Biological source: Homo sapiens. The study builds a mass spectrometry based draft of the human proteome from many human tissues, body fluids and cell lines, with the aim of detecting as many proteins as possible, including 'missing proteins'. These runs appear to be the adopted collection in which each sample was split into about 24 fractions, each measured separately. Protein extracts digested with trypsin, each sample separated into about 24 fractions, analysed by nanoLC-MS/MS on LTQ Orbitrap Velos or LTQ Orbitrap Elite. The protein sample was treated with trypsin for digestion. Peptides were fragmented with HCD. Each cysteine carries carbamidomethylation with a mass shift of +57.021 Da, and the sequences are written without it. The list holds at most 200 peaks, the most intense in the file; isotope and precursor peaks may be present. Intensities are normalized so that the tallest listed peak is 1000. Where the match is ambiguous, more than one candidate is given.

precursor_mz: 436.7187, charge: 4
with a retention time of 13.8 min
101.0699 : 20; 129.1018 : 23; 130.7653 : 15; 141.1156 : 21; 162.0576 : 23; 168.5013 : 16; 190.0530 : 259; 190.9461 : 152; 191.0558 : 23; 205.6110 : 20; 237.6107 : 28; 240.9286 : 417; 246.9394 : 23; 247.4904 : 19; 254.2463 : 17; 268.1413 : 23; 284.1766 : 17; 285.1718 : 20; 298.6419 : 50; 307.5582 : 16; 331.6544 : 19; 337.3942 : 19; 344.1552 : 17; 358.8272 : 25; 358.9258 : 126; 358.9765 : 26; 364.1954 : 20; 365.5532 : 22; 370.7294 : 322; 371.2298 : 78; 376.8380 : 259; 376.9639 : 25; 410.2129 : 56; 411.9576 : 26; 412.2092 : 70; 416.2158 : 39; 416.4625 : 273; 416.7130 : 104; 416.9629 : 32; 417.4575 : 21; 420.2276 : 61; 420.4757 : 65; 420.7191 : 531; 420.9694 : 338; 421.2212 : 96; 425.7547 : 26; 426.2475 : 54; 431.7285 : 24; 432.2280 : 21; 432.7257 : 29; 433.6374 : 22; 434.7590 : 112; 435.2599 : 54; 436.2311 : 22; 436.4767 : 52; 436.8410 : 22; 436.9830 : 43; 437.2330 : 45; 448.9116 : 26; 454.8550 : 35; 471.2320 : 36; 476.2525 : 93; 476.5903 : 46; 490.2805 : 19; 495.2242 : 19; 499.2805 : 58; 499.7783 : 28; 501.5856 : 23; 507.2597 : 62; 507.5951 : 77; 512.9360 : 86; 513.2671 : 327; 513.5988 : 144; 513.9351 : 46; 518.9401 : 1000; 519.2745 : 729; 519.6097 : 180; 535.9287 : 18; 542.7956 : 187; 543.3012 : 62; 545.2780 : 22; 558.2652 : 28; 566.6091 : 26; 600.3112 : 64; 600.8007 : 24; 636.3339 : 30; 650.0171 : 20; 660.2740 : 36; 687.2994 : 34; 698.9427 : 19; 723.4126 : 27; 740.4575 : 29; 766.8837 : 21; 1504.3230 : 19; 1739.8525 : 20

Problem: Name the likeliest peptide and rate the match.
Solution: (+42.01)-M(+15.99)QRADSEQPSKRPR
Probability correct: 0.99

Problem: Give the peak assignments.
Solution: y13+++ = 518.94; y13+++ isotope = 519.27; p-CH4SO++++ = 420.72; p-CH4SO++++ isotope = 420.97; y6++ = 370.73; b1+ = 190.05; y9++ = 542.80; y13+++ 2nd isotope = 519.61; y7++ = 434.76; p-CH4SO++++ 2nd isotope = 421.22; y12+++ = 476.25; y6++ isotope = 371.23; y10++ = 600.31; y9++ isotope = 543.30; y8++ = 499.28; b3-CH4SO+ = 410.21; y7-NH3++ = 426.25; y7++ isotope = 435.26; y12+++ isotope = 476.59; QRAD internal = 471.23; b5+ = 660.27; y6+ = 740.46; y8++ isotope = 499.78; b3++ = 237.61; y7-H2O++ = 425.75; b1+ isotope = 191.06; a1+ = 162.06; imm(Q) = 101.07; y8-H2O++ = 490.28; y6+++ = 247.49

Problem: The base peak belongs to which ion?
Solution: That's y13+++ at m/z 518.9401, in other words the last 13 residues (QRADSEQPSKRPR), charge 3+.

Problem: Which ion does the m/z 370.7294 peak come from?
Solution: Assignment for m/z 370.7294: y6++, i.e. the last 6 residues (PSKRPR), charge 2+.

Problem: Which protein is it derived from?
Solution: Deoxynucleoside triphosphate triphosphohydrolase SAMHD1 (SAMHD1, Q9Y3Z3), residues 1 to 14.

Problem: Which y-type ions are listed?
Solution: y6, y7, y8, y9, y10, y12 and y13.